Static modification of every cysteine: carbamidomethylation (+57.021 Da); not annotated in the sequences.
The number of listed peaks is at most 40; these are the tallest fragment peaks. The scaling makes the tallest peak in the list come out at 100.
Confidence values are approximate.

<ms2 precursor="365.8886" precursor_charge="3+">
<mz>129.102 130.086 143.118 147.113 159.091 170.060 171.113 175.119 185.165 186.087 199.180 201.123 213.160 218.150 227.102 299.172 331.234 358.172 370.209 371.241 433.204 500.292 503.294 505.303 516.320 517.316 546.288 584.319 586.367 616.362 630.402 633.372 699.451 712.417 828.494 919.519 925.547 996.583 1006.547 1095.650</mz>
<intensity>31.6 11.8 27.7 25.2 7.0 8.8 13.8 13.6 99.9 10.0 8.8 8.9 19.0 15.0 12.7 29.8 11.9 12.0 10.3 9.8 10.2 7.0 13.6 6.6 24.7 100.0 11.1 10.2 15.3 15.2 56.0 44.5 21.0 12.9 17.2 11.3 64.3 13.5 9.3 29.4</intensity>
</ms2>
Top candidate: VAPEISKPVR
Assignment confidence: 0.99
Molecular formula: C49H86N14O14 | Mass error: -0.7 ppm | Matched intensity: 26% | Bonds covered: 7 of 9 | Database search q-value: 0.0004 | Neutral mass: 1094.644 Da
Peaks accounted for:
a2: 143.118
b2: 171.113
y1: 175.119
y3: 371.241
y5: 586.367
y6: 699.451
y7: 828.494
y8: 925.547
y9: 996.583
precursor: 1095.650

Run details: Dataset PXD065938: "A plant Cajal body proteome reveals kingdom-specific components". Source organism: Nicotiana benthamiana. The sample: material: leaf nuclear fractions and isolated Cajal bodies; extract: fluorescence-activated sorted nuclei and particles, crosslink reversed; method: label-free, Orbitrap Exploris 480, top20 HCD; pooled peak list. Protein cleavage by trypsin. Charge deconvolution was applied to those fragments whose charge was readable.